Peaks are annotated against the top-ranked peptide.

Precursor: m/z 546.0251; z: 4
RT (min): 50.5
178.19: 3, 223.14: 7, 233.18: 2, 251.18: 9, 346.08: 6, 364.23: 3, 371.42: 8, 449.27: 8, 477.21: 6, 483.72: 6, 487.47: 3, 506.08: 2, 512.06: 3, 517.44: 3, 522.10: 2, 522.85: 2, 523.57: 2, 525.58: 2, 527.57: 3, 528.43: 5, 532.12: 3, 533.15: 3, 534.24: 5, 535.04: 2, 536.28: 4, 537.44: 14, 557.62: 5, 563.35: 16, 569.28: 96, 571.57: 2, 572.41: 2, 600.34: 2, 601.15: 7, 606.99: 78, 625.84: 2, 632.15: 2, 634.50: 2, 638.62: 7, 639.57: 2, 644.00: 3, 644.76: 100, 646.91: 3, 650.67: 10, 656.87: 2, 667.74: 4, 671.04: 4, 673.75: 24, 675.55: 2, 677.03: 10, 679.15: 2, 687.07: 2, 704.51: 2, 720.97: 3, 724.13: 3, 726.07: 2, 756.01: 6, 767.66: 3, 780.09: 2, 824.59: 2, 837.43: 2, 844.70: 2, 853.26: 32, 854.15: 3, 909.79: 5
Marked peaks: 650.67 = y11(2+) | 824.59 = y14(2+) | 853.26 = y15(2+) | 569.28 = y15(3+) | 606.99 = y16(3+) | 644.76 = y17(3+) | 673.75 = y18(3+) | 251.18 = b2 | 364.23 = b3 | 477.21 = b4 | 534.24 = b5 | 720.97 = b13(2+) | 223.14 = a2 | 449.27 = a4 | 563.35 = y15-17(3+) or y15-18(3+)
ID: YSLIGNSFTVKDDTDQIHK, probability 99%
Modified residues: none; Elemental formula: C96H149N25O33; Calculated mass: 2180.0750 Da; Matched intensity: 70%; Cleavages seen: 7 of 18; Precursor neutral mass: 2180.071 Da; Residues the ladder does not order: N6-F8, T9-D13, T14-K19

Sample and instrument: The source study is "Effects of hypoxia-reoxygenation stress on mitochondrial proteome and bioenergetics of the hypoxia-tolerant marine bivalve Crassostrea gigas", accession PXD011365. Source species: Magallana gigas. Digestion protease: trypsin. Precursor fragmentation: CID. Fragment masses are of low resolution, good to about 0.5 m/z.